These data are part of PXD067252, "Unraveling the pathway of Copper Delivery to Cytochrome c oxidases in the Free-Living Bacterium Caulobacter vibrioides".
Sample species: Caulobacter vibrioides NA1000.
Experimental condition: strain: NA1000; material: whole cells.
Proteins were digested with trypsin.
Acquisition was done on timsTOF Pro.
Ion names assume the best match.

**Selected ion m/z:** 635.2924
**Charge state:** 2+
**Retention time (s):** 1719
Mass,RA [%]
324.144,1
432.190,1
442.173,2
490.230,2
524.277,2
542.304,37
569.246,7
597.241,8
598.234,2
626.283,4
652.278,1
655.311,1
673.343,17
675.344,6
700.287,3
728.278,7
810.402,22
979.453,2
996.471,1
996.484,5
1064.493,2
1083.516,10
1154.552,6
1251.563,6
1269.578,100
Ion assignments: 542.304 is y5, 673.343 is y6 +M, 810.402 is y7 +H, 996.484 is y8 +W, 1083.516 is y9 +S, 1154.552 is y10 +A, 597.241 is b5, 728.278 is b6 +M, 979.453 is y8-NH3, 490.230 is y8-NH3^2, 442.173 is b4-H2O, 569.246 is a5, 700.287 is a6, 626.283 is parent-H2O^2, 1269.578 is parent, 324.144 is int. WH
Possible identities:
  DASWHMPAAQR | 99%
PTMs: none
Molecular formula: C54H80N18O16S
Calculated mass: 1268.5720 Da
Precursor mass error: -1.4 ppm
Bond coverage: 6 of 10
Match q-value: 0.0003
Taxon: Caulobacter vibrioides
Order not fixed by the main ion series: P7-R11